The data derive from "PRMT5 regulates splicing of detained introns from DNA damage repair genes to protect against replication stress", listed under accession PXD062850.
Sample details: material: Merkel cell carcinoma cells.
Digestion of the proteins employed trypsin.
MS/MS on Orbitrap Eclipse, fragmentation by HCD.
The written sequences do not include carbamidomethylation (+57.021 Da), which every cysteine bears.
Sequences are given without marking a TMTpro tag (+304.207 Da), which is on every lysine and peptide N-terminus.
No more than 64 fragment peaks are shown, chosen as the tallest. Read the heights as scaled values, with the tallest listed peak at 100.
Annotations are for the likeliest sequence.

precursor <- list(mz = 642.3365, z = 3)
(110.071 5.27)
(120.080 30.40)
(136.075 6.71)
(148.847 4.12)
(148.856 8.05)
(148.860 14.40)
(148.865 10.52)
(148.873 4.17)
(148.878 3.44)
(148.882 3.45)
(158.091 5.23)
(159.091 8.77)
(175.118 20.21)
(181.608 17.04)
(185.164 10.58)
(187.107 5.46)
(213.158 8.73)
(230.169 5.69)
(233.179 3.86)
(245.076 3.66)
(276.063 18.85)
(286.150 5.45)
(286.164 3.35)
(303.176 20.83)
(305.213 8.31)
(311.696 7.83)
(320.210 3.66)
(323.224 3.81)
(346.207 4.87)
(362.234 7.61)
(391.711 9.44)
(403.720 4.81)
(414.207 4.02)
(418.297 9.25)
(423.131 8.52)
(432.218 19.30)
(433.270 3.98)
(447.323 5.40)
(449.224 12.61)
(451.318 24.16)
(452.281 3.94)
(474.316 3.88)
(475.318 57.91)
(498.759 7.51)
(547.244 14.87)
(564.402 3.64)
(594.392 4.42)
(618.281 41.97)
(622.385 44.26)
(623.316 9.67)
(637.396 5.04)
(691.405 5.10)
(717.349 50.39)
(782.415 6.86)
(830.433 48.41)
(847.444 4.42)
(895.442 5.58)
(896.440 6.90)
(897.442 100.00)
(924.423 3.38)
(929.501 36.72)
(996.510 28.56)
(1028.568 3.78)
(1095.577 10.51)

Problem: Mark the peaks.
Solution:
175.118	y1 +R
303.176	y2 +Q
432.218	y3 +E
547.244	y4 +D
618.281	y5 +A
717.349	y6 +V
830.433	y7 +L
929.501	y8 +V
1028.568	y9 +V
362.234	b1 +G
475.318	b2 +L
622.385	b3 +F
782.415	b4 +C
897.442	b5 +D
996.510	b6 +V
1095.577	b7 +V
158.091	y1-NH3
286.150	y2-NH3
414.207	y3-H2O
447.323	a2
594.392	a3
185.164	internal-VL-CO
213.158	internal-VL
245.076	internal-DE
276.063	internal-CD
423.131	internal-FCD
120.080	imm. F
305.213	cleaved tag

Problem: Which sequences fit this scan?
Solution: {"GLFCDVVLVADEQR": "90%"}

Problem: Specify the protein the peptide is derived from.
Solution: Kelch-like protein 36 (KLHL36, Q8N4N3), residues 43 to 56.